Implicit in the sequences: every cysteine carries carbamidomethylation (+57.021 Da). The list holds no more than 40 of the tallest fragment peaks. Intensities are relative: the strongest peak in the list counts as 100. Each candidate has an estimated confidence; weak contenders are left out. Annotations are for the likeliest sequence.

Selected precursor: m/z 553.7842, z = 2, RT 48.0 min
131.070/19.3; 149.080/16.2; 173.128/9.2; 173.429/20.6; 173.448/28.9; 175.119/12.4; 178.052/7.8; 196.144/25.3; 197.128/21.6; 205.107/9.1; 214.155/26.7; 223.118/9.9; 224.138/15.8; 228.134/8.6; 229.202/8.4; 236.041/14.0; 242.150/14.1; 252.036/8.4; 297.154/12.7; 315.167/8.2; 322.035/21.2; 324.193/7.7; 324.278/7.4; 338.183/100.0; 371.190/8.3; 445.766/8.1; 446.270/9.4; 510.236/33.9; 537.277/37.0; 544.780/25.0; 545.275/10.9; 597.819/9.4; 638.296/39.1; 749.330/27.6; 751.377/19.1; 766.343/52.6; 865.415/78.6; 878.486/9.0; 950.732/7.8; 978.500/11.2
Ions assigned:
m/z 175.119: y1
m/z 214.155: a2
m/z 224.138: b2-H2O
m/z 228.134: internal-VQ
m/z 242.150: b2
m/z 324.193: b3-NH3
m/z 338.183: y2
m/z 510.236: y4
m/z 544.780: prec-H2O(2+)
m/z 545.275: prec-NH3(2+)
m/z 638.296: y5
m/z 749.330: y6-NH3
m/z 751.377: b7-H2O
m/z 766.343: y6
m/z 865.415: y7
m/z 978.500: y8
Peptide: QLVQQGDYR (0.99)
Modifications: none
Matched intensity: 59%
Bonds covered: 7 of 8
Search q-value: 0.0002
From protein: Progesterone immunomodulatory binding factor 1 (Pibf1, E9Q6K3)

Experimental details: Species: Mus musculus. Conditions of this sample: material: testis lysate; treatment: SLX/SLXL1 antibody immunoprecipitation. The peptides result from digestion with trypsin. Fragmentation was done with HCD.